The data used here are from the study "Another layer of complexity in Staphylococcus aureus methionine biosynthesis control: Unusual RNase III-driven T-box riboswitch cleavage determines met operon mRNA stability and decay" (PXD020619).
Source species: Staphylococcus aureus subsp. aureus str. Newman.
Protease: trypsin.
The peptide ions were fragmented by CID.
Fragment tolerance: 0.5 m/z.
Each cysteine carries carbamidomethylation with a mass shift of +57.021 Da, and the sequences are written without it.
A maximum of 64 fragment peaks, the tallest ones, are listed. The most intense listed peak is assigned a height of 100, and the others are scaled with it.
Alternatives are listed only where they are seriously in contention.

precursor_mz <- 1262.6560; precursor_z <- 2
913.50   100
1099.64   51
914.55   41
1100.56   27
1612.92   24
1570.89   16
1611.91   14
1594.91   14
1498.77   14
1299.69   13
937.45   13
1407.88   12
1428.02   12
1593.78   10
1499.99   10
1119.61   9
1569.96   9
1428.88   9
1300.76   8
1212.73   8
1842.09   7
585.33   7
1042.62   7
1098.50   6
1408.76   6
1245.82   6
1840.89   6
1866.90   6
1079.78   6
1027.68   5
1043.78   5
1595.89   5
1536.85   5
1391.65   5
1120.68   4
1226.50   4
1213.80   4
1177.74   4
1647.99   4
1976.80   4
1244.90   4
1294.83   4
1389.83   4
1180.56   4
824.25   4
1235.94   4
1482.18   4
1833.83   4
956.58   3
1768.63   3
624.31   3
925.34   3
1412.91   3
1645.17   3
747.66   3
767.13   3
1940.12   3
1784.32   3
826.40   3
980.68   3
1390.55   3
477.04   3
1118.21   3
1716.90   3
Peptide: VEVGEAVGTIAAQSIGEPGTQLTMR[Label:13C(6)15N(4)]
ID confidence: very high, 99%
Mods: a heavy SILAC label on R25; Chemical formula: C100[13C]6H180N26[15N]4O38S; Precursor mass error: +3.8 ppm; Share of listed intensity explained: 65%; Bond coverage: 10 of 24
Peaks accounted for:
913.50 y8
1099.64 y10
914.55 y8+i
1100.56 y10+i
1611.91 b17
1594.91 b17-17
1498.77 y14
1299.69 y12
937.45 b10-18
1407.88 b15-18
1593.78 b17-18
1569.96 y15
1300.76 y12+i
1212.73 y11
1842.09 y18+i
585.33 b6
1042.62 y9
1840.89 y18
1866.90 b20
1079.78 b12-18
1043.78 y9+i
1595.89 b17-17+i
1213.80 y11+i
1294.83 b14-18
1940.12 y19